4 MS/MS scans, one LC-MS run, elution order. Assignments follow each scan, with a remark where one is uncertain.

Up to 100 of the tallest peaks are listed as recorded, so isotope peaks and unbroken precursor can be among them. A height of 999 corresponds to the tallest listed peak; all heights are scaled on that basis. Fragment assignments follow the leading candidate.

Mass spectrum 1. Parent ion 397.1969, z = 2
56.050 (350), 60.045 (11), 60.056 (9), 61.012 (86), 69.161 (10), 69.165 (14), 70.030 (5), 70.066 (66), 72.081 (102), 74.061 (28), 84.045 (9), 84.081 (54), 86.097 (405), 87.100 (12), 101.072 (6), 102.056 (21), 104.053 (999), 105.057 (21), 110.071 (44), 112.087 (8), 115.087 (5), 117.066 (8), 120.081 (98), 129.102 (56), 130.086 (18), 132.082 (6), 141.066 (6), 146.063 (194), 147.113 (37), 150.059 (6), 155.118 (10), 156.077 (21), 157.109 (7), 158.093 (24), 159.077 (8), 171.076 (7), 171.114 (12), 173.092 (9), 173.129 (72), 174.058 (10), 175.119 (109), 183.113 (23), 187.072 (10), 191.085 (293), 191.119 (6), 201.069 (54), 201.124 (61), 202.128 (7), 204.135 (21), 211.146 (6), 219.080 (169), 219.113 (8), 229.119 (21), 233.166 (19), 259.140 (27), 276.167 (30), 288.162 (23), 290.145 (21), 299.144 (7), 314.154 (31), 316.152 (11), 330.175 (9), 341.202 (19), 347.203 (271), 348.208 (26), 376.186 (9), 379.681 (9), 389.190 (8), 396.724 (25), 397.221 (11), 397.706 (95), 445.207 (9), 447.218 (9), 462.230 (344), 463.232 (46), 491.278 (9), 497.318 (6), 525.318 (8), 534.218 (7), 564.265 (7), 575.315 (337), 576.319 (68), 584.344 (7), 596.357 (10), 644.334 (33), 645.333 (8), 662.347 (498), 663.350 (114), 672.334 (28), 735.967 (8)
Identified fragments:
175.119 → y1 +R
462.230 → y4 +SAE
575.315 → y5 +I
288.162 → y5²⁺
662.347 → y6 +S
219.080 → b2 +MS
157.109 → y1-H2O
158.093 → y1-NH3
445.207 → y4-NH3
644.334 → y6-H2O
201.069 → b2-H2O
314.154 → b3-H2O
191.085 → a2
141.066 → internal-SA-H2O
159.077 → internal-SA
173.129 → internal-SI-CO
183.113 → internal-SI-H2O
201.124 → internal-SI
60.045 → immonium S
84.045 → immonium E-H2O
86.097 → immonium L/I
102.056 → immonium E
104.053 → immonium M
112.087 → immonium R-NH3
87.100 → immonium L/I+i
105.057 → immonium M+i
202.128 → internal-SI+i
463.232 → y4+i
576.319 → y5+i
645.333 → y6-H2O+i
663.350 → y6+i
Best match: MSISAER
Confidence: 65%
Close rivals: something else (prob. 35%)

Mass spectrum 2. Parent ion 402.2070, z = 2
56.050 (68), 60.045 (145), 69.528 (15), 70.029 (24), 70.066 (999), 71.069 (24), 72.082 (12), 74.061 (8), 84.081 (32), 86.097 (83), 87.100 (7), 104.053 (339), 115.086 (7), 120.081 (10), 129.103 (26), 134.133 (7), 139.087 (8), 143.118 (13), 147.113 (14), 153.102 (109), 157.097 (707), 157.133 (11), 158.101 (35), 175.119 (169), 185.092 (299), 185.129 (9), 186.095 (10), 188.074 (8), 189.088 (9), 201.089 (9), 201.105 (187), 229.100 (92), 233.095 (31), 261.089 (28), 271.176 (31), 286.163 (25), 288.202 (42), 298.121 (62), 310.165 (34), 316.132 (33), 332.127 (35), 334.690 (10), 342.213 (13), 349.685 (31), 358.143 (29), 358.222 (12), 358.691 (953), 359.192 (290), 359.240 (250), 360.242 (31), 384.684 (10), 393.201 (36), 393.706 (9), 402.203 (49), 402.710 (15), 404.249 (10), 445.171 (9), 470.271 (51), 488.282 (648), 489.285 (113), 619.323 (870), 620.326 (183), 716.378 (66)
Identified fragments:
175.119 → y1 +R
288.202 → y2 +L
359.240 → y3 +A
261.089 → b2 +(+42.01)-MS
358.143 → b3 +P
445.171 → b4 +S
271.176 → y2-NH3
342.213 → y3-NH3
233.095 → a2
393.201 → precursor-H2O²⁺
60.045 → immonium S
70.066 → immonium P
86.097 → immonium L/I
104.053 → immonium M
71.069 → immonium P+i
87.100 → immonium L/I+i
360.242 → y3+i
393.706 → precursor-H2O²⁺+i
Best match: (+42.01)-MSPSALR
Confidence: 55%
Close rivals: something else (prob. 45%)

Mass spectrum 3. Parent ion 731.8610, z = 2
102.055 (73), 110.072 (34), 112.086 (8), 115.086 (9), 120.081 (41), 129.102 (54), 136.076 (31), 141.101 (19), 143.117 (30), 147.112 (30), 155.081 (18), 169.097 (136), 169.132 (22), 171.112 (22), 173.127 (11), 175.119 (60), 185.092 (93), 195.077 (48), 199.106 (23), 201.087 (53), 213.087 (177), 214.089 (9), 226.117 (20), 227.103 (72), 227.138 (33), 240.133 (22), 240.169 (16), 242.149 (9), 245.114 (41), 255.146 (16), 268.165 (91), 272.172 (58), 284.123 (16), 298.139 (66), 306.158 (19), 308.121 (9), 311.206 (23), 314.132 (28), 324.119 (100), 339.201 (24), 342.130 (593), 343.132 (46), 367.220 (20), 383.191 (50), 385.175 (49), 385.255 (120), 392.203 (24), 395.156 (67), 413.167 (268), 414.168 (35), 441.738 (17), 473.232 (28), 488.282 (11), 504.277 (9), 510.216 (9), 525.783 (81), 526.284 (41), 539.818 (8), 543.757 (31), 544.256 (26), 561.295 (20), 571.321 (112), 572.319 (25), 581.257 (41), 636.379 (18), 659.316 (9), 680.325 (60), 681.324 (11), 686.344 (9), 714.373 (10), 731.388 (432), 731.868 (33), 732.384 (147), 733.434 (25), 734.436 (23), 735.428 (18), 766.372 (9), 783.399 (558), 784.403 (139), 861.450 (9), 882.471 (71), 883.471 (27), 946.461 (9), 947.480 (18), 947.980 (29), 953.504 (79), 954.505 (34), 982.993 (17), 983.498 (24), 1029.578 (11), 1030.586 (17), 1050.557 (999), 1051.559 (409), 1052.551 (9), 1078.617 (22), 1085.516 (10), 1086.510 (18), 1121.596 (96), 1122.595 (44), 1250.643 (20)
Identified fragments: none made
Best match: unassigned

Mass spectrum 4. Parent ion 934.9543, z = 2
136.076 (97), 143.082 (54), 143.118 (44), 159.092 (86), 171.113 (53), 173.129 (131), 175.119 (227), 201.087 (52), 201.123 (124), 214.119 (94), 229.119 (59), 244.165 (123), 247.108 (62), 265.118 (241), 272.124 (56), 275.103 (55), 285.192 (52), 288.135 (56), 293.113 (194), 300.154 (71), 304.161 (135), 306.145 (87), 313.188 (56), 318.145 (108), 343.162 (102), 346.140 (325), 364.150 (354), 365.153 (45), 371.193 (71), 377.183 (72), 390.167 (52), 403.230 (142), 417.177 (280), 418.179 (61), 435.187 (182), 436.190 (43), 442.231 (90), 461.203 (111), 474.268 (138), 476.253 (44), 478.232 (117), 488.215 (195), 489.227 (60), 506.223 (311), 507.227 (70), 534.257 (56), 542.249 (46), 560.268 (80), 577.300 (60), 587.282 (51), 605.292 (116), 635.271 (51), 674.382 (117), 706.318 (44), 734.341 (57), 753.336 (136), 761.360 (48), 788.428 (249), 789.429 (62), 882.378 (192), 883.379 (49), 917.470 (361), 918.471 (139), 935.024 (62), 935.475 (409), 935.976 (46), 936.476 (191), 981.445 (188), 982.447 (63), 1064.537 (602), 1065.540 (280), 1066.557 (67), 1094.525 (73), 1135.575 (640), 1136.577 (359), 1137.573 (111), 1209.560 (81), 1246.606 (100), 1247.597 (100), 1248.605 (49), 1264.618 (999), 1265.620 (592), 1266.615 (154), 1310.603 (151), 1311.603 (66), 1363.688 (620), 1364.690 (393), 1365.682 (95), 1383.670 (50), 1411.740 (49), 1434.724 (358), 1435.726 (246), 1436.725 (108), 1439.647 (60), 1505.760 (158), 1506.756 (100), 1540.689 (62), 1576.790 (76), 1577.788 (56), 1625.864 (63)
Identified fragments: none made
Best match: no confident match

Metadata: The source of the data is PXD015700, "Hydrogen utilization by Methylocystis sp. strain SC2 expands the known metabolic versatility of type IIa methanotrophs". Sample organism: Methylocystis hydrogenophila. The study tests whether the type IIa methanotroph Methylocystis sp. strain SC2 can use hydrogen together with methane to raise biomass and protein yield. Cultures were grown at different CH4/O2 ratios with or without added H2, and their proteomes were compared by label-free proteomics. Sample conditions: strain: SC2; material: cells. Digestion of the proteins employed trypsin. Instrument used: Q Exactive.